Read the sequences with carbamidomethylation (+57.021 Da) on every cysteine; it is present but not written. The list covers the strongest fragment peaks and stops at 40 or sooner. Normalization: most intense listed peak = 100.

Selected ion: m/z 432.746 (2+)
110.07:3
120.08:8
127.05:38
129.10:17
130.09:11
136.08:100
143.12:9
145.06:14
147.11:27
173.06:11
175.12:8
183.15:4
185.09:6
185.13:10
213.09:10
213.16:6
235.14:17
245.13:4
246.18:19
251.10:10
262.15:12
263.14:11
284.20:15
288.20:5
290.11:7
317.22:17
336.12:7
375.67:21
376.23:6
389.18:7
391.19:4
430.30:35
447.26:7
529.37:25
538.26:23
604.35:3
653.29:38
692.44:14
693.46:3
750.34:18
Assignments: y(1) +K at 147.11, y(2) +V at 246.18, y(3) +A at 317.22, y(4) +L at 430.30, y(5) +V at 529.37, y(6) +Y at 692.44, b(2) +GD at 173.06, b(3) +Y at 336.12, y(1)-H2O at 129.10, y(1)-NH3 at 130.09, a(2) at 145.06, int(LA) at 185.13, int(VL) at 213.16, int(YV-CO) at 235.14, int(YV) at 263.14, int(VLA) at 284.20, int(YVL) at 376.23, int(YVLA) at 447.26, imm Y at 136.08
Candidate: GDYVLAVK (prob. 0.99)
Mods: none; Elemental formula: C40H65N9O12; From protein: Filamin-B (FLNB, O75369); Residues: 2579-2586; Taxon: Homo sapiens; Order not shown by the fragments: G1-D2

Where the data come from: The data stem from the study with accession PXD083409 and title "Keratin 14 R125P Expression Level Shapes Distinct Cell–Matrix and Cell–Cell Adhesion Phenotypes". The sample was sourced from Homo sapiens. The study asks how the expression level of the dominant keratin 14 R125P mutation, which causes epidermolysis bullosa simplex, reshapes the adhesome and matrisome. Integrin adhesion complexes were isolated from isogenic human keratinocyte lines expressing defined ratios of wild-type and mutant K14 and quantified by label-free spectral-count proteomics. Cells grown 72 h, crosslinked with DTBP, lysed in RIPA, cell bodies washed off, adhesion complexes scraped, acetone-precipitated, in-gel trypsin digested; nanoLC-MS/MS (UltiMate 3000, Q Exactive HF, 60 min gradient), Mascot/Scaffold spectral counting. Sample conditions: material: integrin adhesion complexes from keratinocytes; time: 72 h culture; extract: DTBP-crosslinked integrin adhesion complex isolation, in-gel trypsin digestion. Cleaved with trypsin. The mass spectrometer used for acquisition was Q Exactive HF.